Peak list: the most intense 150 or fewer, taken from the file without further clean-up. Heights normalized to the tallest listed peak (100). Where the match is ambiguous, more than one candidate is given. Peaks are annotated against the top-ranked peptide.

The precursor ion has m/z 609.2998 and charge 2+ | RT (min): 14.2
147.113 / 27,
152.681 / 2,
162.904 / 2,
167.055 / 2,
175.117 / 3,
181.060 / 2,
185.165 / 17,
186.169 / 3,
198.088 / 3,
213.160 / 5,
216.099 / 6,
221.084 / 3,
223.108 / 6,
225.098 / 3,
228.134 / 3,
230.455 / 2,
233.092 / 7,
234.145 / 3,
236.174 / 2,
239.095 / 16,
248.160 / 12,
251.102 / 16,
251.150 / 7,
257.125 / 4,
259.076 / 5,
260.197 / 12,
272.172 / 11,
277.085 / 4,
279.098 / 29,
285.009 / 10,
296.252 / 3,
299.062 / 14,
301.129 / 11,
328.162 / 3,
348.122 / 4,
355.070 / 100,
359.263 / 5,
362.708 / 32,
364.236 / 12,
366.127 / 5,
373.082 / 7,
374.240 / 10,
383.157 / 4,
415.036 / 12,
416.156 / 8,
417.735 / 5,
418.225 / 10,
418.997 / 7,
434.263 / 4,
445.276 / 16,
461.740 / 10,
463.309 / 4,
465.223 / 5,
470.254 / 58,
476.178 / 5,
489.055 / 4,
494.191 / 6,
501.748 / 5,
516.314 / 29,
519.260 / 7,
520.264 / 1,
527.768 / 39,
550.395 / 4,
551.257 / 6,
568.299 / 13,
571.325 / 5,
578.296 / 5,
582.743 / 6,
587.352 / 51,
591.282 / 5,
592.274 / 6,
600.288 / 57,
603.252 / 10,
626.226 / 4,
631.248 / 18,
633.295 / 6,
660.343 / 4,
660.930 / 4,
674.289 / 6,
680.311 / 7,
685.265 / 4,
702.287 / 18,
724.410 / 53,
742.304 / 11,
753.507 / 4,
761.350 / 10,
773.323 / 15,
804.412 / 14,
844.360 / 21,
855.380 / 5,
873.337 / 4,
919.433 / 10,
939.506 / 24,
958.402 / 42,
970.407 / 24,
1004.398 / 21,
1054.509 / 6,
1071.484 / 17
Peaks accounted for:
  147.11 y1
  198.09 int SQ-H2O
  216.10 int SQ
  228.13 int NL
  251.10 a2
  257.13 int AAN
  260.20 y2
  279.10 b2
  328.16 int AAAN
  348.12 b3-H2O
  362.71 y7++
  366.13 b3
  374.24 y3
  418.23 y8-NH3++
  445.28 y4
  461.74 y9-NH3++
  470.25 y9++
  476.18 b4-H2O
  494.19 b4
  516.31 y5
  519.26 y10-NH3++
  527.77 y10++
  587.35 y6
  600.29 prec-H2O++
  603.25 a5
  631.25 b5
  674.29 a6
  702.29 b6
  724.41 y7
  773.32 b7
  844.36 b8
  939.51 y9
  958.40 b9
  1071.48 b10
Rank 1: YDSQHAAANLK - confident, 99%
Mods: none
Formula: C52H80N16O18
Mass error: +1.1 ppm
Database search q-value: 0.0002
Observed mass: 1216.585 Da

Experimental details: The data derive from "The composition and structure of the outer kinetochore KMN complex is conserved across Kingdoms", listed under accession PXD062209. The sample derives from Arabidopsis thaliana. Conditions of this sample: material: cell suspension culture; extract: GSrhino affinity purification, on-bead digest. The proteins underwent trypsin digestion. Which instrument? Q Exactive.